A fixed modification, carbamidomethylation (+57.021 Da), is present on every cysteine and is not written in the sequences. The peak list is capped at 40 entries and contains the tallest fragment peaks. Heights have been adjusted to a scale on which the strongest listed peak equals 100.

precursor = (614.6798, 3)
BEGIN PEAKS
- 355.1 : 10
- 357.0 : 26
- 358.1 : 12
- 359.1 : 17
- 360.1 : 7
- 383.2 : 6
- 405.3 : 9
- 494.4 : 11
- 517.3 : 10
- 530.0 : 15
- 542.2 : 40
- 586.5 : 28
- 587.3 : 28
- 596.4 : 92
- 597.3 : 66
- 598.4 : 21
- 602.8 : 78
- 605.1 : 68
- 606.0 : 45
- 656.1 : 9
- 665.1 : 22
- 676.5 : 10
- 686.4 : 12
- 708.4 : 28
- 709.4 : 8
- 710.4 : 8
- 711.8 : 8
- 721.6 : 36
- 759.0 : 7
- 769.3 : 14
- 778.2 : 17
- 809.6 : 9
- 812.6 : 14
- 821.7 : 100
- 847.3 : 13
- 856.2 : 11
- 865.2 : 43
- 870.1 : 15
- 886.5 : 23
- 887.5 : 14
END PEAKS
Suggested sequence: ISSLLEKDFTTLFLSK
Chance of being right: 99%
Formula: C86H140N18O26 | Calculated mass: 1841.0186 Da | Bonds covered: 9 of 15 | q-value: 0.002 | Neutral mass: 1841.018 Da | Order not shown by the fragments: E6-D8, T11-L12, F13-K16
What each peak is:
y4	494.4
y6	708.4
y7	809.6
y7^2+	405.3
y11^2+	665.1
y12^2+	721.6
y13^2+	778.2
y14^2+	821.7
y15^2+	865.2
b8	886.5
b9^2+	517.3
b4-18	383.2
y6 13C	709.4
b8 13C	887.5

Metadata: The material is from Arabidopsis thaliana. enzyme=trypsin. Spectrometer: LTQ Orbitrap Velos. Fragment masses are of low resolution, good to about 0.5 m/z.